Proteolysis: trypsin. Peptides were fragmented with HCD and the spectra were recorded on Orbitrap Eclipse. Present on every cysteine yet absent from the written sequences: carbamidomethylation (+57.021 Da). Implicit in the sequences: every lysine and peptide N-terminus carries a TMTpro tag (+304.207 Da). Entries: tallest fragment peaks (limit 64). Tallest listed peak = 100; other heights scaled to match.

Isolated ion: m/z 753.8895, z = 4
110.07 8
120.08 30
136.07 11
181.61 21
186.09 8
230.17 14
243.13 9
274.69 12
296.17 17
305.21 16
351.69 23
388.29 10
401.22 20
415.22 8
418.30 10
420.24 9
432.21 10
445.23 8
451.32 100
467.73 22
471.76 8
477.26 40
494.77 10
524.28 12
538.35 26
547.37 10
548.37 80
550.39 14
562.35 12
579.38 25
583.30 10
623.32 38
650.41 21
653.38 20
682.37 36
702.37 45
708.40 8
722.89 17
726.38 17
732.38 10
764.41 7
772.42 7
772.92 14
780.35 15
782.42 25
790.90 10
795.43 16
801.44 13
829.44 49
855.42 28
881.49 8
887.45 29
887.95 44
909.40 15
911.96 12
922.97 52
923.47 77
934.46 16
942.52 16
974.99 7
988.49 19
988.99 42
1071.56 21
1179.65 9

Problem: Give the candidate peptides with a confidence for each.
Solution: ILQEYVEHQVDDAMMANAAQK (0.99)

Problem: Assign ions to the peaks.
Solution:
y1+	451.32
b13++ isotope	923.47
b13++	922.97
b12++ isotope	887.95
b14++ isotope	988.99
b12++	887.45
y2+	579.38
y3+	650.41
b14++	988.49
b9++	722.89
intact tag	305.21
y2-NH3+	562.35
immonium Y	136.07
b1+	418.30
b7+	1179.65
immonium H	110.07
b10++	772.42

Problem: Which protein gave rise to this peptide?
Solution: Asparagine synthetase [glutamine-hydrolyzing] (ASNS, P08243), residues 484 to 504.